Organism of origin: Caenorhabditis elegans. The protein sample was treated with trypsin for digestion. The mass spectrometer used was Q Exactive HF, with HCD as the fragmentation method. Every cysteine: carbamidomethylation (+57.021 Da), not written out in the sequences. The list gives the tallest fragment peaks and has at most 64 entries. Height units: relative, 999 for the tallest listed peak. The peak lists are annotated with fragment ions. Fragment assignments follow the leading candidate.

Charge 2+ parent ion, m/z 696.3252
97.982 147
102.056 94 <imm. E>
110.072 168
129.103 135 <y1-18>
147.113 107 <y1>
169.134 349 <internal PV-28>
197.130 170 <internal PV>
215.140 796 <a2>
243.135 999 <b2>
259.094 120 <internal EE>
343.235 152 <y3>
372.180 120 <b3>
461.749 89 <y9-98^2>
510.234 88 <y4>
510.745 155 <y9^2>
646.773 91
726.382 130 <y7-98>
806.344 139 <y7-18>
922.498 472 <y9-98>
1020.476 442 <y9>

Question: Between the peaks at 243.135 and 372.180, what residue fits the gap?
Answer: The gap is 129.045, which matches glutamate (E), residue mass 129.043.

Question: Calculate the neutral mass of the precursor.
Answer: Take the m/z, subtract 1.00728, multiply what remains by 2, and you get 1390.636 Da.

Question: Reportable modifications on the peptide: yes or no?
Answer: Yes, the peptide is modified: phosphorylation on S9.

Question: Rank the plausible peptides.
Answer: LEEPVEGQS[Phospho]PVK
Certainty: 99%
Not ruled out: none

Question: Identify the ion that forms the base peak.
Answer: What appears at m/z 243.135 is b2, namely the first 2 residues (LE), charge 1+.

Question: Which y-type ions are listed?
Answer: y1, y3, y4 and y9.

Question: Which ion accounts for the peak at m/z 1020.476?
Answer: The identity of the m/z 1020.476 peak is y9: the last 9 residues (PVEGQSPVK), charge 1+.

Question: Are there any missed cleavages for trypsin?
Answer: None were missed.